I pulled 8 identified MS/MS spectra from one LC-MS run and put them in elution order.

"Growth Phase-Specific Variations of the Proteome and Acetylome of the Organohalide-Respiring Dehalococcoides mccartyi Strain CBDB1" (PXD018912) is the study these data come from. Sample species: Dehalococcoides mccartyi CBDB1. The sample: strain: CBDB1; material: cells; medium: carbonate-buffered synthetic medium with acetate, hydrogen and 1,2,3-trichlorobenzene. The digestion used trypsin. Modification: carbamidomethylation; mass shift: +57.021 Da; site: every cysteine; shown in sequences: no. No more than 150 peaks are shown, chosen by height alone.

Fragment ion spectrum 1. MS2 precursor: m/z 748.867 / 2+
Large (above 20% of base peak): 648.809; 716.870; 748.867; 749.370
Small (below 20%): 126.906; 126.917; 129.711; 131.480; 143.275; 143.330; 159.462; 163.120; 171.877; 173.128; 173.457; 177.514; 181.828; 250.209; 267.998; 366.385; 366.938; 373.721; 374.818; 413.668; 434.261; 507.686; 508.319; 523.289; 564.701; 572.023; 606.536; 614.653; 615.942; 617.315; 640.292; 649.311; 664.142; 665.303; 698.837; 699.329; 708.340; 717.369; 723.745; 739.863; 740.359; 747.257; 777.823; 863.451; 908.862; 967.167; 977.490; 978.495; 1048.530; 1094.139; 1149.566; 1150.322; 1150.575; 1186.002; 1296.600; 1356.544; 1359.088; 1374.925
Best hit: TVM[+15.9949]TANGKEDLSSK (0.90)
Mods: oxidation on M3; Bond coverage: 6 of 13; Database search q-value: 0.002; Organism: Dehalococcoides mccartyi; Residues the ladder does not order: T1-V2, G7-D10, L11-K14
Identified fragments:
- 434.261: y4
- 863.451: y8
- 977.490: y9
- 1048.530: y10
- 1149.566: y11
- 1296.600: y12
- 648.809: y12++
- 640.292: y12-NH3++
- 173.128: a2
- 716.870: prec-CH4SO++
- 739.863: prec-H2O++
- 748.867: prec++
- 649.311: y12++ iso1
- 717.369: prec-CH4SO++ iso1
- 740.359: prec-H2O++ iso1
- 749.370: prec++ iso1
- 978.495: y9 iso1
- 1150.575: y11 iso1

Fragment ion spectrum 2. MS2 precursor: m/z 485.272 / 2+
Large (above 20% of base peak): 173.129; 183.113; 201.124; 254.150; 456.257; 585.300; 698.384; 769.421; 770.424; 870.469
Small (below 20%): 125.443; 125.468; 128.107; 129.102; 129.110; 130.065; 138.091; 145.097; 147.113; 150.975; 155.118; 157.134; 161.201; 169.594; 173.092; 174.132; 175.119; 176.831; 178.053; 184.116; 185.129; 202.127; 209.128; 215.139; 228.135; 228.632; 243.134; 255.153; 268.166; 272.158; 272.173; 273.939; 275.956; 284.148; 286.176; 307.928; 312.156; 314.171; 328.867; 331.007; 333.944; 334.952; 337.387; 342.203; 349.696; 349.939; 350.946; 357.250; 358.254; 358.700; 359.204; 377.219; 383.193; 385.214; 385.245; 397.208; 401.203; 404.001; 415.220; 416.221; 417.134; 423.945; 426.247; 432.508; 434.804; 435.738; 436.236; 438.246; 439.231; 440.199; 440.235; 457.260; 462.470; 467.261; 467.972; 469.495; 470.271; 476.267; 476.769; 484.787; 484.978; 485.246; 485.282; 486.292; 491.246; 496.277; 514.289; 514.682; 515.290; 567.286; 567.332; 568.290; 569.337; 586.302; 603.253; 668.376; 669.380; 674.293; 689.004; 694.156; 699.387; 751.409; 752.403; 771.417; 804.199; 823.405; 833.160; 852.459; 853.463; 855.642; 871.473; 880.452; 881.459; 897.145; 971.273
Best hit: VTAIEPSPR (0.99)
Mods: none; Bond coverage: 8 of 8; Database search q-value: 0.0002; Organism: Dehalococcoides mccartyi; Residues the ladder does not order: none
Identified fragments:
- 175.119: y1
- 272.173: y2
- 359.204: y3
- 456.257: y4
- 228.632: y4++
- 585.300: y5
- 349.696: y6++
- 769.421: y7
- 385.214: y7++
- 870.469: y8
- 435.738: y8++
- 201.124: b2
- 272.158: b3
- 385.245: b4
- 514.289: b5
- 438.246: y4-H2O
- 439.231: y4-NH3
- 567.286: y5-H2O
- 284.148: y5-H2O++
- 751.409: y7-H2O
- 852.459: y8-H2O
- 183.113: b2-H2O
- 254.150: b3-H2O
- 496.277: b5-H2O
- 173.129: a2
- 357.250: a4
- 486.292: a5
- 476.267: prec-H2O++
- 145.097: int(TA-CO)
- 157.134: int(AI-CO)
- 173.092: int(TA)
- 185.129: int(AI)
- 215.139: int(IE-CO)
- 243.134: int(IE)
- 268.166: int(TAI-H2O)
- 286.176: int(TAI)
- 314.171: int(AIE)
- 415.220: int(TAIE)
- 174.132: a2 iso1
- 184.116: b2-H2O iso1
- 202.127: b2 iso1
- 255.153: b3-H2O iso1
- 358.254: a4 iso1
- 416.221: int(TAIE) iso1
- 436.236: y8++ iso1
- 440.235: y4-NH3 iso1
- 457.260: y4 iso1
- 476.769: prec-H2O++ iso1
- 515.290: b5 iso1
- 568.290: y5-H2O iso1
- 586.302: y5 iso1
- 770.424: y7 iso1
- 853.463: y8-H2O iso1
- 871.473: y8 iso1
Likely also present: VCSQQAITPVHSK, charge 3, m/z 485.59; its peaks: y1 147.113, y4 470.271, b5 603.253, y6 668.376, b6 674.293

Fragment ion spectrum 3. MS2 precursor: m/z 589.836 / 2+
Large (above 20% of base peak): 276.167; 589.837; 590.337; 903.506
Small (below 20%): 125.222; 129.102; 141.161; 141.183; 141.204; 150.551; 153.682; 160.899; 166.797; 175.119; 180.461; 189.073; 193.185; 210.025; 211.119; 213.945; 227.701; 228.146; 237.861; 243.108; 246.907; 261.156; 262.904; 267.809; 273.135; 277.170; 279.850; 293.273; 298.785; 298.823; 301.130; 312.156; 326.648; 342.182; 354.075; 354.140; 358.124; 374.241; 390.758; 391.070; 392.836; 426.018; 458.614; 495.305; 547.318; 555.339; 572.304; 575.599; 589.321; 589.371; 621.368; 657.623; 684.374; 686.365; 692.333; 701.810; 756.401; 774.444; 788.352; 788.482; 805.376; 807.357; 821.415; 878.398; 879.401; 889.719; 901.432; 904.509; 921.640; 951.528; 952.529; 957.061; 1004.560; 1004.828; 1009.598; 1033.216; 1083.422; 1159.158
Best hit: ARPVAPPVDTR (0.99)
Mods: none; Bond coverage: 5 of 10; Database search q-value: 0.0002; Organism: Dehalococcoides mccartyi; Residues the ladder does not order: A1-R2, P3-A5, P6-V8
Identified fragments:
- 175.119: y1
- 276.167: y2
- 684.374: y6
- 951.528: y9
- 228.146: b2
- 495.305: b5
- 788.482: b8
- 903.506: b9
- 1004.560: b10
- 211.119: b2-NH3
- 589.837: prec++
- 312.156: int(PVD)
- 277.170: y2 iso1
- 590.337: prec++ iso1
- 904.509: b9 iso1
- 952.529: y9 iso1

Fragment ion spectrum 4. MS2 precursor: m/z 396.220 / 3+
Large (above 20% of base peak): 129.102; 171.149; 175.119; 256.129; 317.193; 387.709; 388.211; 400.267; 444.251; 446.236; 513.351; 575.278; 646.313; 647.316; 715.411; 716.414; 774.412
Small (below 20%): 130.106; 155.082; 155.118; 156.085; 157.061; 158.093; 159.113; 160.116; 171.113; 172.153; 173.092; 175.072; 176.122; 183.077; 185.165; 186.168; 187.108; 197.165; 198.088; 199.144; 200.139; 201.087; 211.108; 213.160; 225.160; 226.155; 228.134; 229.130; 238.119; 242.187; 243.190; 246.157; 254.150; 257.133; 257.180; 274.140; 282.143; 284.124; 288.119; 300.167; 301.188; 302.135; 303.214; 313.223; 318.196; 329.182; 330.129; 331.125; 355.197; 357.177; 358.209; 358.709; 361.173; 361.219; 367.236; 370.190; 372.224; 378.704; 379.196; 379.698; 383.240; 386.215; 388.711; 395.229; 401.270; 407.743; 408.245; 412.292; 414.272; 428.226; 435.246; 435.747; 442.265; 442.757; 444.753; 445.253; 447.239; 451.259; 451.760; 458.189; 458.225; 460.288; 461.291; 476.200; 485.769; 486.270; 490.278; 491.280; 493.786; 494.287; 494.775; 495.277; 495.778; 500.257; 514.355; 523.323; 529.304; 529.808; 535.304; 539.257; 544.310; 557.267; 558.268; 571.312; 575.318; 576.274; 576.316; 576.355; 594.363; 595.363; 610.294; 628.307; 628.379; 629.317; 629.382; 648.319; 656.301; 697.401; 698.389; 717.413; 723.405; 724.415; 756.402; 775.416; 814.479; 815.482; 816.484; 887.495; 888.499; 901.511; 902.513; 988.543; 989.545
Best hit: EAVLKAEEAAR (0.99)
Mods: none; Bond coverage: 10 of 10; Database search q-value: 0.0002; Organism: Dehalococcoides mccartyi; Residues the ladder does not order: none
Identified fragments:
- 175.119: y1
- 246.157: y2
- 317.193: y3
- 446.236: y4
- 575.278: y5
- 646.313: y6
- 774.412: y7
- 387.709: y7++
- 887.495: y8
- 444.251: y8++
- 493.786: y9++
- 529.304: y10++
- 201.087: b2
- 158.093: y1-NH3
- 229.130: y2-NH3
- 300.167: y3-NH3
- 428.226: y4-H2O
- 557.267: y5-H2O
- 628.307: y6-H2O
- 756.402: y7-H2O
- 378.704: y7-H2O++
- 379.196: y7-NH3++
- 435.246: y8-H2O++
- 183.077: b2-H2O
- 282.143: b3-H2O
- 523.323: b5-H2O
- 594.363: b6-H2O
- 723.405: b7-H2O
- 173.092: a2
- 171.113: int(AV)
- 185.165: int(VL-CO)
- 200.139: int(KA)
- 213.160: int(VL)
- 242.187: int(LK)
- 313.223: int(LKA)
- 329.182: int(KAE)
- 330.129: int(AEE)
- 412.292: int(AVLK)
- 442.265: int(LKAE)
- 458.225: int(KAEE)
- 176.122: y1 iso1
- 186.168: int(VL-CO) iso1
- 243.190: int(LK) iso1
- 318.196: y3 iso1
- 379.698: y7-NH3++ iso1
- 388.211: y7++ iso1
- 388.711: y7++ iso2
- 435.747: y8-H2O++ iso1
- 444.753: y8++ iso1
- 445.253: y8++ iso2
- 447.239: y4 iso1
- 494.287: y9++ iso1
- 529.808: y10++ iso1
- 558.268: y5-H2O iso1
- 595.363: b6-H2O iso1
- 647.316: y6 iso1
- 648.319: y6 iso2
- 724.415: b7-H2O iso1
- 775.416: y7 iso1
- 888.499: y8 iso1

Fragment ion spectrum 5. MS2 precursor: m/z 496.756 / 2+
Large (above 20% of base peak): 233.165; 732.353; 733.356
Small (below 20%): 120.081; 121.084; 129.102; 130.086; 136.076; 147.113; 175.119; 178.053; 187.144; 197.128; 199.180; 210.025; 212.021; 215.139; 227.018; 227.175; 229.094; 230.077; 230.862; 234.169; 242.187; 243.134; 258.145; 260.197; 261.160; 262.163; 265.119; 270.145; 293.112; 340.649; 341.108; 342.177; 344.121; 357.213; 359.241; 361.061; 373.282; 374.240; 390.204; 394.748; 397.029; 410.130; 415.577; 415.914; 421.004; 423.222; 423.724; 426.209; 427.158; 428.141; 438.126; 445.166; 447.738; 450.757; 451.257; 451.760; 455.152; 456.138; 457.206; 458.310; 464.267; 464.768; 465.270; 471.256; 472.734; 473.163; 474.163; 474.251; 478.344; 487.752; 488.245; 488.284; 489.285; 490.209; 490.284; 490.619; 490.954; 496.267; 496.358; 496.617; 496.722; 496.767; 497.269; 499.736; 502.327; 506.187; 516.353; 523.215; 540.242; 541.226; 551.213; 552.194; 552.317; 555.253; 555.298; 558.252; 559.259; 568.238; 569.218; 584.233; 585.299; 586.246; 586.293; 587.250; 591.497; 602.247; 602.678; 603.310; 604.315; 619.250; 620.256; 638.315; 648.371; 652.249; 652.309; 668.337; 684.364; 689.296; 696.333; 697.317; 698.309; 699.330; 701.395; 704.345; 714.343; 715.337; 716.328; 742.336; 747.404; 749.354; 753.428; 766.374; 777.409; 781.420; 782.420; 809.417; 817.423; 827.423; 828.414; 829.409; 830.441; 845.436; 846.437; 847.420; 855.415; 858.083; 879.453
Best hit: FIEDNNIK (0.99)
Mods: none; Bond coverage: 7 of 7; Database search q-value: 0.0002; Organism: Dehalococcoides mccartyi; Residues the ladder does not order: none
Identified fragments:
- 147.113: y1
- 260.197: y2
- 374.240: y3
- 488.284: y4
- 603.310: y5
- 732.353: y6
- 845.436: y7
- 423.222: y7++
- 261.160: b2
- 390.204: b3
- 129.102: y1-H2O
- 130.086: y1-NH3
- 242.187: y2-H2O
- 357.213: y3-NH3
- 471.256: y4-NH3
- 585.299: y5-H2O
- 714.343: y6-H2O
- 827.423: y7-H2O
- 828.414: y7-NH3
- 602.247: b5-NH3
- 233.165: a2
- 487.752: prec-H2O++
- 488.245: prec-NH3++
- 215.139: int(IE-CO)
- 229.094: int(NN)
- 230.077: int(DN)
- 243.134: int(IE)
- 342.177: int(NNI)
- 344.121: int(DNN)
- 457.206: int(DNNI)
- 473.163: int(EDNN)
- 120.081: imm. F
- 121.084: imm. F iso1
- 234.169: a2 iso1
- 262.163: b2 iso1
- 423.724: y7++ iso1
- 474.163: int(EDNN) iso1
- 489.285: y4 iso1
- 604.315: y5 iso1
- 733.356: y6 iso1
- 846.437: y7 iso1

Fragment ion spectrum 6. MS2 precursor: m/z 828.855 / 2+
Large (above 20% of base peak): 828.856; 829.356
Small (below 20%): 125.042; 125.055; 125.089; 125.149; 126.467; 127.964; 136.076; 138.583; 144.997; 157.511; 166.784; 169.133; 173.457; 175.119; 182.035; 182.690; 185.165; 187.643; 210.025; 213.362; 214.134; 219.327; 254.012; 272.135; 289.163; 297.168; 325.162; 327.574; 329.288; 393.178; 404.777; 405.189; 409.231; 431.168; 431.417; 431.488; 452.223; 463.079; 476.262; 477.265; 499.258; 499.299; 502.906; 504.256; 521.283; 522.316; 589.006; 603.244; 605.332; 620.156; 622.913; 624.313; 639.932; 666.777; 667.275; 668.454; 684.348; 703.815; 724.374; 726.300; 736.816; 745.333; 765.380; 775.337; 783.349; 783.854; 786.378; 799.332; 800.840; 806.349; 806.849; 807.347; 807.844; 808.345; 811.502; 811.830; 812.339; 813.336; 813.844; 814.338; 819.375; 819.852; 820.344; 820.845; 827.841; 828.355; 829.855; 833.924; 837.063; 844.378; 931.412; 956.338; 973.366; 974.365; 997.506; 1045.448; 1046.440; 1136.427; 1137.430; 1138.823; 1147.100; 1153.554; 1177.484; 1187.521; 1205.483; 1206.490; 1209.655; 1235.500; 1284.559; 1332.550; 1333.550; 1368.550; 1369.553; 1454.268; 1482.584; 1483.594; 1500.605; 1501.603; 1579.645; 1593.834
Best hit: [-17.0265]-QGRPVYCSNCYNR (0.99)
Mods: cyclisation to pyroglutamate on the N-terminus; Bond coverage: 10 of 12; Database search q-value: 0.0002; Organism: Dehalococcoides mccartyi; Residues the ladder does not order: Q1-R3
Identified fragments:
- 175.119: y1
- 289.163: y2
- 452.223: y3
- 726.300: y5
- 813.336: y6
- 973.366: y7
- 1136.427: y8
- 1235.500: y9
- 1332.550: y10
- 666.777: y10++
- 325.162: b3
- 521.283: b5
- 684.348: b6
- 844.378: b7
- 931.412: b8
- 1045.448: b9
- 1205.483: b10
- 603.244: b10++
- 1368.550: b11
- 1482.584: b12
- 272.135: y2-NH3
- 956.338: y7-NH3
- 405.189: b4-NH3
- 504.256: b5-NH3
- 297.168: a3
- 1177.484: a10
- 819.852: prec-H2O++
- 820.344: prec-NH3++
- 828.856: prec++
- 136.076: imm. Y
- 667.275: y10++ iso1
- 814.338: y6 iso1
- 820.845: prec-NH3++ iso1
- 829.356: prec++ iso1
- 829.855: prec++ iso2
- 974.365: y7 iso1
- 1137.430: y8 iso1
- 1206.490: b10 iso1
- 1333.550: y10 iso1
- 1369.553: b11 iso1
- 1483.594: b12 iso1

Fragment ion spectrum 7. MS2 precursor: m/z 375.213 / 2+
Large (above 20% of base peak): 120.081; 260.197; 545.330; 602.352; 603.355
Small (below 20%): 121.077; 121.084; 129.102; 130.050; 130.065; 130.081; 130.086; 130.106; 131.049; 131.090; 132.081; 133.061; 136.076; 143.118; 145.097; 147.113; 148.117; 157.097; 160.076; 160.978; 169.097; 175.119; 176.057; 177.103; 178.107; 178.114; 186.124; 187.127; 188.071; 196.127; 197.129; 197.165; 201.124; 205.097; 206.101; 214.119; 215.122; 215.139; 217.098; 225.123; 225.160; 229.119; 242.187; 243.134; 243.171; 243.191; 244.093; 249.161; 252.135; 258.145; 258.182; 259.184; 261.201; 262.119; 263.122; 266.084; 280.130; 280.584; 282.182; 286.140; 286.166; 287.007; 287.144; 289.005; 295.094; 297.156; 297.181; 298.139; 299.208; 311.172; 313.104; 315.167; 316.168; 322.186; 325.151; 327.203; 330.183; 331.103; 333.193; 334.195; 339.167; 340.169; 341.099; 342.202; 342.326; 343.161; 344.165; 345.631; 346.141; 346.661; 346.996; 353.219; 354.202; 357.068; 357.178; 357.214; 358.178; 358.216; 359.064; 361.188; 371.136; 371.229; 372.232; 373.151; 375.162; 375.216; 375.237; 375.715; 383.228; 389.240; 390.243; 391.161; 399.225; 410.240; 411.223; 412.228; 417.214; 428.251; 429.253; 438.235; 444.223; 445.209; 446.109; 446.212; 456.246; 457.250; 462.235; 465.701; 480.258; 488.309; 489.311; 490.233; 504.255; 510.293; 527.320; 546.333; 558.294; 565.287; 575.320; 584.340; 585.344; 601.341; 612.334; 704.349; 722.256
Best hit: FGGVELK (0.99)
Mods: none; Bond coverage: 6 of 6; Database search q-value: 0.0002; Organism: Dehalococcoides mccartyi; Residues the ladder does not order: none
Identified fragments:
- 147.113: y1
- 260.197: y2
- 389.240: y3
- 488.309: y4
- 545.330: y5
- 602.352: y6
- 205.097: b2
- 262.119: b3
- 361.188: b4
- 490.233: b5
- 129.102: y1-H2O
- 130.086: y1-NH3
- 242.187: y2-H2O
- 243.171: y2-NH3
- 371.229: y3-H2O
- 527.320: y5-H2O
- 584.340: y6-H2O
- 177.103: a2
- 333.193: a4
- 462.235: a5
- 375.216: prec++
- 157.097: int(GV)
- 201.124: int(VE-CO)
- 214.119: int(GGV)
- 215.139: int(EL-CO)
- 225.123: int(EL-H2O)
- 229.119: int(VE)
- 243.134: int(EL)
- 286.140: int(GVE)
- 342.202: int(VEL)
- 343.161: int(GGVE)
- 399.225: int(GVEL)
- 120.081: imm. F
- 121.084: imm. F iso1
- 131.090: y1-NH3 iso1
- 148.117: y1 iso1
- 178.107: a2 iso1
- 206.101: b2 iso1
- 215.122: int(GGV) iso1
- 243.191: y2-H2O iso1
- 261.201: y2 iso1
- 263.122: b3 iso1
- 287.144: int(GVE) iso1
- 334.195: a4 iso1
- 344.165: int(GGVE) iso1
- 372.232: y3-H2O iso1
- 375.715: prec++ iso1
- 390.243: y3 iso1
- 489.311: y4 iso1
- 546.333: y5 iso1
- 585.344: y6-H2O iso1
- 603.355: y6 iso1

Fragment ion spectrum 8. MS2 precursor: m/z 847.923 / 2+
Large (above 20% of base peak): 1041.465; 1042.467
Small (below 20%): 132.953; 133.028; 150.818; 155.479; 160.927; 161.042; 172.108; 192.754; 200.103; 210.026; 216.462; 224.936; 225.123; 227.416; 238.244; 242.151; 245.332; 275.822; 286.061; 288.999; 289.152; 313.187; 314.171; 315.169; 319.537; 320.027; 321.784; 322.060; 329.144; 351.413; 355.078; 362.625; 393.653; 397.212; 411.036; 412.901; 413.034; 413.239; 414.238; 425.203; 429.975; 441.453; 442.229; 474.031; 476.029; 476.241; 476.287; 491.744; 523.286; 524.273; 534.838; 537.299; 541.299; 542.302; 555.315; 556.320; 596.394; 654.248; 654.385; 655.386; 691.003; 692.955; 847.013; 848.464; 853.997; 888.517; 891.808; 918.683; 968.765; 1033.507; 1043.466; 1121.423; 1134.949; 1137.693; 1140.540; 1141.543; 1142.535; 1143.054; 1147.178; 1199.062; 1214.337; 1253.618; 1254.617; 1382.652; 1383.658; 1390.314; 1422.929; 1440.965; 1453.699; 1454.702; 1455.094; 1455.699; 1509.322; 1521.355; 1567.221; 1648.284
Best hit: IQAELVPGSFGEEYR (0.90)
Mods: none; Bond coverage: 5 of 14; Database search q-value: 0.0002; Organism: Dehalococcoides mccartyi; Residues the ladder does not order: I1-Q2, P7-R15
Identified fragments:
- 1041.465: y9
- 1140.540: y10
- 1253.618: y11
- 1382.652: y12
- 1453.699: y13
- 242.151: b2
- 313.187: b3
- 442.229: b4
- 555.315: b5
- 654.385: b6
- 225.123: b2-NH3
- 425.203: b4-NH3
- 537.299: b5-H2O
- 414.238: a4
- 172.108: int(QA-CO)
- 200.103: int(QA)
- 314.171: int(AEL)
- 329.144: int(QAE)
- 413.239: int(AELV)
- 556.320: b5 iso1
- 655.386: b6 iso1
- 1042.467: y9 iso1
- 1043.466: y9 iso2
- 1141.543: y10 iso1
- 1254.617: y11 iso1
- 1454.702: y13 iso1
- 1455.699: y13 iso2